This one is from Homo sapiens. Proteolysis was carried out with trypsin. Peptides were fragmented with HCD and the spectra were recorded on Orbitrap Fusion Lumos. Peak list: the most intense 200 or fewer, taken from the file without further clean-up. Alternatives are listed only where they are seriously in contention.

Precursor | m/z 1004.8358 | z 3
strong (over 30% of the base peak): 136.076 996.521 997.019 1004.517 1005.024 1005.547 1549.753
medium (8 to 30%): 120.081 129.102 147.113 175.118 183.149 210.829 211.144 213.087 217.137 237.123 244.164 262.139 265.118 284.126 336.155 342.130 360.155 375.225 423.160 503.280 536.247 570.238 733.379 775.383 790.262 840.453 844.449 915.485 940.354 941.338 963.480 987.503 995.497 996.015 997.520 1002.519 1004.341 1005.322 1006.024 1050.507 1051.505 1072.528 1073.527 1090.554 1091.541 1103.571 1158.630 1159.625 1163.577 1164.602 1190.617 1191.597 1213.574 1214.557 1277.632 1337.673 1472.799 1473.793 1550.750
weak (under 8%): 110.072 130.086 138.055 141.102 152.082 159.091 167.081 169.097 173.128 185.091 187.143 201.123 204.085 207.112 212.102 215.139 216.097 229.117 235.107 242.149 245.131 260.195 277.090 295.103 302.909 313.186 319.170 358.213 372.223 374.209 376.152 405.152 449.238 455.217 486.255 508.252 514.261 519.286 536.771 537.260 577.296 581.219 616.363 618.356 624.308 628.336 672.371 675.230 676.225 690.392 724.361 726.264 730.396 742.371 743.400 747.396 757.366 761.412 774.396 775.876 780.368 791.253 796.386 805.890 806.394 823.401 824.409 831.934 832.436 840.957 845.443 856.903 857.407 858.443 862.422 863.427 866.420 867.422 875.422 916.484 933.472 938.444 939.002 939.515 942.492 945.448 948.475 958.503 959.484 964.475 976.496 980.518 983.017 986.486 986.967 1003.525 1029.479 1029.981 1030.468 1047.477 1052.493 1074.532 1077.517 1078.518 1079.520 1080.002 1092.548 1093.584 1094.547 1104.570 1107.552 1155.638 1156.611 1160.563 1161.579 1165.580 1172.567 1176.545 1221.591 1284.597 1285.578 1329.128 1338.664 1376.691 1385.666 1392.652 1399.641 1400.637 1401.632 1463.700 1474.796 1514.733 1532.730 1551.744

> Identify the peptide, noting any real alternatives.
TYALQLANTNPLYPDFSTSANNIQIDK
Confidence: 0.99
Runners-up: none

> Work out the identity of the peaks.
1549.753,y14
136.076,immonium Y
1550.750,y14 13C
120.081,immonium F
129.102,y1-H2O
1090.554,b10
147.113,y1
775.383,y14^2
1190.617,y11
1103.571,y10
336.155,b3
1002.519,y9
375.225,y3
503.280,y4
360.155,internal PDF
262.139,y2
844.449,y7
237.123,a2
265.118,b2
915.485,y8
1337.673,y12
1073.527,b10-NH3
1072.528,b10-H2O
1551.744,y14 13C2
130.086,y1-NH3
976.496,b9
1104.570,y10 13C
858.443,b8-NH3
761.412,b7
958.503,b9-H2O
577.296,b5
857.407,y15^2 13C
856.903,y15^2
313.186,internal ALQ
616.363,y5
1003.525,y9 13C
376.152,internal YPD
672.371,b6-H2O
374.209,internal PLY
690.392,b6
916.484,y8 13C
730.396,y6
1074.532,b10-NH3 13C
486.255,y4-NH3
959.484,b9-NH3
1532.730,y14-NH3
743.400,b7-H2O
449.238,b4
1172.567,y11-H2O

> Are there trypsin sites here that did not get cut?
No missed sites.